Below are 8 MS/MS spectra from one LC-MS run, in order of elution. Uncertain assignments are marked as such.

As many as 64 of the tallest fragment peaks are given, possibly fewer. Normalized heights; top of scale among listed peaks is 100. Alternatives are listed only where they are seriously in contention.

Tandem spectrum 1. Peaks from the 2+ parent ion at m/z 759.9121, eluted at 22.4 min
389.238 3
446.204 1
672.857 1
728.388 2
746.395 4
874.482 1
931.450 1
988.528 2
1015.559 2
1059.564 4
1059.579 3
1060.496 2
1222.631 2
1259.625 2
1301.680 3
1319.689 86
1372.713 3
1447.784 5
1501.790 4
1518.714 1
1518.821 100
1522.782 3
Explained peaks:
1518.821 → parent
1319.689 → y11
1447.784 → y12
746.395 → y6
1059.564 → y9
1372.713 → b12
389.238 → y3
1301.680 → y11-H2O
1222.631 → y10
1259.625 → b11
728.388 → y6-H2O
988.528 → y8
1015.559 → b9
446.204 → int PYAN
874.482 → y7
Best candidate: AKPYANKEIDELK
Estimated confidence: 99%
Modified residues: none
Precursor mass error: +0.5 ppm
Matched intensity: 93%
Stretches of unproven order: E8-I9

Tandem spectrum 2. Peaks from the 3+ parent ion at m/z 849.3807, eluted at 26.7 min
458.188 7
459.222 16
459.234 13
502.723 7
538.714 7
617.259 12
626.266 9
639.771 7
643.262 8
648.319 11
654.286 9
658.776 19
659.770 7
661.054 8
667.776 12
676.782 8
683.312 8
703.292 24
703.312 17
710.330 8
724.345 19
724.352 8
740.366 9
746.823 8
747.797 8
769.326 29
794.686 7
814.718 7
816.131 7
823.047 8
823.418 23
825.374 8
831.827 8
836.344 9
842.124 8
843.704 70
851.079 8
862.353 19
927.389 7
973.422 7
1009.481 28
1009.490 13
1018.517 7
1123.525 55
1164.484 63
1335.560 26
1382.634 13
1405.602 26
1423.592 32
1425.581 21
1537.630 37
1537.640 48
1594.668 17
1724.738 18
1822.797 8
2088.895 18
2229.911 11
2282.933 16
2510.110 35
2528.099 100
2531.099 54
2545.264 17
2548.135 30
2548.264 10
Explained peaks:
843.704 → parent-NH3+++
1164.484 → b10
1123.525 → y10
1537.640 → b14
1423.592 → b13
769.326 → b14++
1009.481 → y9
1405.602 → b13-H2O
703.292 → b13-H2O++
823.418 → y7
862.353 → b16++
1724.738 → y16-H2O
1594.668 → b15
2282.933 → b21-H2O
459.234 → b4
1382.634 → y13
617.259 → b11-H2O++
667.776 → b12-H2O++
2229.911 → b20
648.319 → y12++
626.266 → b11++
740.366 → b7-CH4SO
683.312 → y13-NH3++
724.352 → y6
676.782 → b12++
1822.797 → b17
538.714 → b9-NH3++
Best candidate: RNSTPTM[Oxidation]C[Carbamidomethyl]EASTANGEVEDYAVK
Estimated confidence: 90%
Modified residues: oxidation on M7 and carbamidomethylation on C8
Precursor mass error: +5.6 ppm
Matched intensity: 50%
Stretches of unproven order: R1-T4, P5-A10, E18-Y20, A21-K23

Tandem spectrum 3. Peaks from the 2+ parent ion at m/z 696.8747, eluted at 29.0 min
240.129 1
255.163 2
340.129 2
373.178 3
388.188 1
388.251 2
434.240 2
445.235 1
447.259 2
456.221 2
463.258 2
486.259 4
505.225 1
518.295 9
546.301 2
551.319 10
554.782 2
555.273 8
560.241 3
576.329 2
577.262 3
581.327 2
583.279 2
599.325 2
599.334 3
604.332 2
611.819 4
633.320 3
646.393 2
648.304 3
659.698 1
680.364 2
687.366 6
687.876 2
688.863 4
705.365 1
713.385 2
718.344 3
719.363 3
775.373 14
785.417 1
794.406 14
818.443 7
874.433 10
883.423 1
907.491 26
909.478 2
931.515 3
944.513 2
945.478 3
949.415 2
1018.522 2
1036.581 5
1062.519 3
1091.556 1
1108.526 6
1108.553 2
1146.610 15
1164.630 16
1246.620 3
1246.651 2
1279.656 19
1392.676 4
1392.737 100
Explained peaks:
1392.737 → parent
907.491 → y8
1279.656 → y11
1164.630 → y10
1146.610 → y10-H2O
794.406 → y7
551.319 → y5
518.295 → y9++
486.259 → b4
1062.519 → b9
1246.620 → b11
599.334 → b5
581.327 → b5-H2O
680.364 → y6
687.876 → parent-H2O++
713.385 → b6
388.251 → y4
Best candidate: IDEKLNEYGIAK
Estimated confidence: 99%
Modified residues: none
Precursor mass error: +3.7 ppm
Matched intensity: 62%
Stretches of unproven order: I10-A11

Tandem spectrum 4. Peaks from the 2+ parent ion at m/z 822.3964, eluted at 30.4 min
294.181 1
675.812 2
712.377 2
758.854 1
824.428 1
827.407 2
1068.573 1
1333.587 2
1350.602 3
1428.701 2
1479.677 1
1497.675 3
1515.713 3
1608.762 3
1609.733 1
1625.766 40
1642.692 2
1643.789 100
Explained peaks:
1643.789 → parent
1515.713 → y12
1350.602 → b11
1497.675 → b12
675.812 → b11++
1333.587 → b11-NH3
1428.701 → y11
712.377 → y5
827.407 → y6
1479.677 → b12-H2O
294.181 → y2
1068.573 → y8
Best candidate: QSMNDKIDRFDFK
Estimated confidence: 90%
Modified residues: none
Precursor mass error: +0.6 ppm
Matched intensity: 72%
Stretches of unproven order: M3-D5, K6-I7, R9-D11

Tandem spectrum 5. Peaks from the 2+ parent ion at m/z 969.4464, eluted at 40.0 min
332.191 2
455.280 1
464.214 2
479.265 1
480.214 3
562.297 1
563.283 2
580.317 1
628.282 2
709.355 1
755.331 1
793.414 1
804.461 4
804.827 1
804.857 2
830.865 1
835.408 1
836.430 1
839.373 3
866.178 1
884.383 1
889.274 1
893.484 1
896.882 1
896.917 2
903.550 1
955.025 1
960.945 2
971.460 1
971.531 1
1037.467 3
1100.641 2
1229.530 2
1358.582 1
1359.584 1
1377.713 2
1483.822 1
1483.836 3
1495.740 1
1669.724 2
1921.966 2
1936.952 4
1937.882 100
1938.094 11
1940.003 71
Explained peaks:
1937.882 → parent
839.373 → y14++
480.214 → y4
1037.467 → b9-NH3
1229.530 → y10
960.945 → parent-NH3++
332.191 → b3
755.331 → y6
562.297 → b5-H2O
1359.584 → y11 13C
884.383 → y7
479.265 → b4
580.317 → b5
830.865 → y14-NH3++
709.355 → b6
1358.582 → y11
Best candidate: FLAFTEGC[Carbamidomethyl]KEQFDMSK
Estimated confidence: 90%
Modified residues: carbamidomethylation on C8
Precursor mass error: +4.3 ppm
Matched intensity: 49%
Stretches of unproven order: F1-L2, G7-K9, Q11-F12, D13-K16

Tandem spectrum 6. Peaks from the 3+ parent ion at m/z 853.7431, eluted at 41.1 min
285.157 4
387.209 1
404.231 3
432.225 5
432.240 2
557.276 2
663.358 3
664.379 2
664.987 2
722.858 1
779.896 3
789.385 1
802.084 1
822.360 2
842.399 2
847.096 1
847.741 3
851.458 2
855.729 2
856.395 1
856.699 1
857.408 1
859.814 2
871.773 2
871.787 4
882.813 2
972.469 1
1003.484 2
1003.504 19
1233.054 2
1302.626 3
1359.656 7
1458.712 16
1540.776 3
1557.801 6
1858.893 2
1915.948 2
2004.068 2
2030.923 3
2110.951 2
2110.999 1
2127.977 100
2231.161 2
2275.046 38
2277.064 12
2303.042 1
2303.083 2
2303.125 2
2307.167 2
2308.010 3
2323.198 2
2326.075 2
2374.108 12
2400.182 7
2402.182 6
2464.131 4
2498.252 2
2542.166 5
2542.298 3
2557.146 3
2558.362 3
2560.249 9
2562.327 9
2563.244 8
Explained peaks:
2127.977 → y18
2275.046 → y19
2374.108 → y20
432.225 → b4
285.157 → b3
404.231 → a4
847.741 → parent-H2O+++
2030.923 → y17
2110.951 → y18-NH3
Best candidate: GQVFPGDTNPYDNGEQYIFNRK
Estimated confidence: 60%

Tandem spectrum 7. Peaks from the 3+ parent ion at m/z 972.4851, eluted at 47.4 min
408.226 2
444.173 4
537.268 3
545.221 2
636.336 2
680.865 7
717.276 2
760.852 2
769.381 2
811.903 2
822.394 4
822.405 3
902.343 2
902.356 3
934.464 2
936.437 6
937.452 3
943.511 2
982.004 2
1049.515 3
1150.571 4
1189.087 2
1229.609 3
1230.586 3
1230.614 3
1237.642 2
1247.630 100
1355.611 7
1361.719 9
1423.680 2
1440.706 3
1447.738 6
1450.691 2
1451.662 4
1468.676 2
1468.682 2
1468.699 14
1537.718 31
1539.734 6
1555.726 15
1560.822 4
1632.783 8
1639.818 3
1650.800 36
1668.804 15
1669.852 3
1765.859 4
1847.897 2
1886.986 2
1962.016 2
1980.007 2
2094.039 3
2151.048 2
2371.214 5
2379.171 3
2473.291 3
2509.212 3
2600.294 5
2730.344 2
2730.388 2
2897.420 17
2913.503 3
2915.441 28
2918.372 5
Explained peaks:
1247.630 → y11
1650.800 → b16-H2O
1537.718 → b15-H2O
2915.441 → parent
1668.804 → b16
1555.726 → b15
1468.699 → b14
1355.611 → b13
680.865 → y12++
1447.738 → y13
936.437 → y8
2371.214 → y22
822.394 → y7
1560.822 → y14
1150.571 → y10
1765.859 → b17
444.173 → b4
1451.662 → b14-NH3
1049.515 → y9
2379.171 → b23
1230.614 → y11-NH3
1440.706 → a14
2094.039 → b20
537.268 → y4
1229.609 → y11-H2O
717.276 → b7
636.336 → y5
1450.691 → b14-H2O
1980.007 → b19
2151.048 → b21
2730.344 → y25
902.343 → b9
545.221 → b5
934.464 → y26+++
1962.016 → b19-H2O
943.511 → y17++
408.226 → y3
982.004 → b19-NH3++
Best candidate: NAEETGDNAKPVEISLPTLNGEVENFK
Estimated confidence: 99%
Modified residues: none
Precursor mass error: +4.8 ppm
Matched intensity: 78%
Source protein: T9SS C-terminal target domain-containing protein (D1632_17435, A0A3M7L7U5)
Stretches of unproven order: G6-D7, N8-A9, P11-E13, N25-K27

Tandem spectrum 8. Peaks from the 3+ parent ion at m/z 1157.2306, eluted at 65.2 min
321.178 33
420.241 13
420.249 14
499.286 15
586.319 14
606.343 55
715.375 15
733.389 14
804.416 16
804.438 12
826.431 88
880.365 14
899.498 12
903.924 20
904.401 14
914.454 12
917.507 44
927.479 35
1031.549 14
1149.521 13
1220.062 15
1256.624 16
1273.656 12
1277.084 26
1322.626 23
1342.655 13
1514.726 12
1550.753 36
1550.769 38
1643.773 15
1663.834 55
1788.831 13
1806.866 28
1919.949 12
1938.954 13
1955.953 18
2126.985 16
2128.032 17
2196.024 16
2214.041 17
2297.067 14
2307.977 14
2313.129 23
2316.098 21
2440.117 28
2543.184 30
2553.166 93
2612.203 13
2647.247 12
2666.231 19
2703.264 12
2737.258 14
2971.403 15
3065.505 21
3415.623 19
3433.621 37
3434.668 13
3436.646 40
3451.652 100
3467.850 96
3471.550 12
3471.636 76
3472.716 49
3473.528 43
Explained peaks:
2553.166 → y24
826.431 → y8
606.343 → y6
1663.834 → b17
917.507 → b10
1550.753 → b16
927.479 → y9
321.178 → y3
2543.184 → b25
1806.866 → y17
1277.084 → y24++
903.924 → y17++
2666.231 → y25
1955.953 → b19
2214.041 → b22
2196.024 → b22-H2O
1256.624 → y12
2126.985 → b21
804.416 → b9
715.375 → b8-H2O
499.286 → b6
1643.773 → y16
1220.062 → y23++
2971.403 → y28
733.389 → b8
1031.549 → b11
420.249 → y4
2737.258 → y26
2297.067 → b23-H2O
586.319 → b7
1788.831 → y17-H2O
1938.954 → b19-NH3
1514.726 → y15
899.498 → b10-H2O
1919.949 → y18
1273.656 → b14
Best candidate: AGVTVASFALNGGQNYIYENGSTDLTGYSVVSSK
Estimated confidence: 99%
Modified residues: none
Precursor mass error: +0.4 ppm
Matched intensity: 53%
Source protein: GEVED domain-containing protein (D1632_15945, A0A3M7LAN5)
Stretches of unproven order: A1-A6, G12-Q14, N15-Y16, N20-G21, T23-L25, G27-Y28, S29-V30, S32-K34

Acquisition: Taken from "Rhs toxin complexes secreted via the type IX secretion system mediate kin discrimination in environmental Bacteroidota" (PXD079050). The sample was taken from Chryseobacterium nematophagum. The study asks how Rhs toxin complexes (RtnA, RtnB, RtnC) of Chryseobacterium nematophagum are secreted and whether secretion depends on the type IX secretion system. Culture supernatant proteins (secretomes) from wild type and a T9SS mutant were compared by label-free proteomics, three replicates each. Sample details: material: culture supernatant (secreted proteins); genotype: wild type; time: overnight culture; extract: TCA precipitation. Digested with trypsin. Source instrument: timsTOF HT.